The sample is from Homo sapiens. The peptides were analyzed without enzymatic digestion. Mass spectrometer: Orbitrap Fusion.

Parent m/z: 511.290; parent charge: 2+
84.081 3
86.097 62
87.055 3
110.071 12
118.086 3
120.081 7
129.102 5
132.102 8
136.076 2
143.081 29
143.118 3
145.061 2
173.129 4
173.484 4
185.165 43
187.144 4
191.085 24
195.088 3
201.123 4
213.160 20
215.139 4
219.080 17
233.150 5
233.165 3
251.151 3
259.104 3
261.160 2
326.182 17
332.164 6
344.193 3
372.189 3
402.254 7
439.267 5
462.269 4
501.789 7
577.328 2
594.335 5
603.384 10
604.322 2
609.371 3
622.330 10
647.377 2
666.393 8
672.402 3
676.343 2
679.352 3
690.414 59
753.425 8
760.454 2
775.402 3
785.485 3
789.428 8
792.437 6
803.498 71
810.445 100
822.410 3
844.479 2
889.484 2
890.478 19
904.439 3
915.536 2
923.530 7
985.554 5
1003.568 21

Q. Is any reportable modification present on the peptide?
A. Nope.

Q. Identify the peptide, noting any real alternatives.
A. SMLSTRLTL, probability 0.99

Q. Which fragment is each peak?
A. 803.498 y7; 86.097 Imm-L/I; 690.414 y6; 191.085 a2; 890.478 b8; 219.080 b2; 603.384 y5; 789.428 b7; 132.102 y1; 402.254 y7^2; 332.164 b3; 233.150 y2; 201.123 int. LS; 173.129 int. LS-CO; 215.139 y2-H2O; 785.485 y7-H2O; 672.402 y6-H2O; 676.343 b6
Probable second peptide in the scan: VIGSGGILHGL (2+, m/z 511.80): 213.160 b2; 326.182 y3; 439.267 y4; 609.371 y6; 666.393 y7; 753.425 y8; 810.445 y9; 923.530 y10